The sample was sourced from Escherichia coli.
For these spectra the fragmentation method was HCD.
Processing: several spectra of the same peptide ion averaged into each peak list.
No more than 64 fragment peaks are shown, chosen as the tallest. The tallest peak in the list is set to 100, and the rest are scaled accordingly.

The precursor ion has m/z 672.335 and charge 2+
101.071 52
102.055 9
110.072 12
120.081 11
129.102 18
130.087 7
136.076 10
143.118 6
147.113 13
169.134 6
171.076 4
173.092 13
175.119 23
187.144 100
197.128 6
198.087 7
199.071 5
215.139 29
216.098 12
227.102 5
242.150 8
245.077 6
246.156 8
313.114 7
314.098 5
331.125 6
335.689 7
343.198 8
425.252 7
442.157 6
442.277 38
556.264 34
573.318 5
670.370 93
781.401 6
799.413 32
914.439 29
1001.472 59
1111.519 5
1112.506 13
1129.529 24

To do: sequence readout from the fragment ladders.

The precursor, m/z 672.335 with charge state 2+, has neutral mass 1342.655 Da.

y series, C-terminal residue first, counted from water plus a proton (19.018):
y1 175.119: +156.101 = R
y2 246.156: +71.037 = A
y4 442.277: +196.121 = a gap, perhaps P + V
y5 573.318: +131.041 = M
y6 670.370: +97.052 = P
y7 799.413: +129.043 = E
y8 914.439: +115.026 = D
y9 1001.472: +87.033 = S
y10 1129.529: +128.057 = Q
The gap from the last y ion to the whole peptide (MH+) is 214.13, which corresponds to a gap, perhaps L/I + T

b series, read from the N-terminus, beginning at a proton (1.007):
b2 215.139: +214.132 = a gap, perhaps L/I + T
b3 343.198: +128.059 = Q

That gives [214.132]QSDEPM[196.121]AR; these steps do not settle the rest.

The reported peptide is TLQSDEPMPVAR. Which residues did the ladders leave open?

TL weighs 214.132, for the gap of 214.132.
PV weighs 196.121, for the gap of 196.121.
Calculated mass 1342.655 Da; observed 1342.655 Da.

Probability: 99%
Peaks accounted for:
Imm-Q 101.071
Imm-E 102.055
y1 175.119
a2 187.144
b2-H2O 197.128
int QS-H2O 198.087
b2 215.139
int QS 216.098
int EP 227.102
int LQ 242.150
int DE 245.077
y2 246.156
int QSD-H2O 313.114
int QSD 331.125
y6²⁺ 335.689
b3 343.198
y4-NH3 425.252
y4 442.277
y10-H2O²⁺ 556.264
y5 573.318
y6 670.370
y7-H2O 781.401
y7 799.413
y8 914.439
y9 1001.472
y10-H2O 1111.519
y10-NH3 1112.506
y10 1129.529